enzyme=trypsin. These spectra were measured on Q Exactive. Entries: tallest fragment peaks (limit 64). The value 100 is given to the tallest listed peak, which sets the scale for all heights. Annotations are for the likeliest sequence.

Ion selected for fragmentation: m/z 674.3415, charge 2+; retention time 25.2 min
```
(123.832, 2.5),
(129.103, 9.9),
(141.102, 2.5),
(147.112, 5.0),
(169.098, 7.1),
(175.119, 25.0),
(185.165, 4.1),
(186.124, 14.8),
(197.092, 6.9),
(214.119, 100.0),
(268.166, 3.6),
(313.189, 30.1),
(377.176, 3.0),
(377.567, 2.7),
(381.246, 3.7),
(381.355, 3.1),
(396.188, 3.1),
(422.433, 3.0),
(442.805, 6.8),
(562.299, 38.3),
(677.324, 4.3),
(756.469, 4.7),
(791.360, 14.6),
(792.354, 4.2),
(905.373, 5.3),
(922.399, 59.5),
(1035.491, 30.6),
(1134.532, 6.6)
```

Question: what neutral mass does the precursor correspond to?
1346.668 Da, the result of (m/z minus 1.00728) times 2.

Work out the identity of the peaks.
214.119: b2 | 922.399: y8 | 562.299: y5 | 1035.491: y9 | 313.189: b3 | 175.119: y1 | 186.124: a2 | 791.360: y7 | 197.092: b2-17 | 905.373: y8-17 | 677.324: y6 | 396.188: y7^2+ | 377.176: y3

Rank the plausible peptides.
VNVIMNDGKSDR
Est. probability: 0.99
Other possibilities: none found

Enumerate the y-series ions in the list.
y1, y3, y5, y6, y7, y8 and y9.

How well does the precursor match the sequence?
That is an error of +5.3 ppm, since the calculated m/z is 674.3379.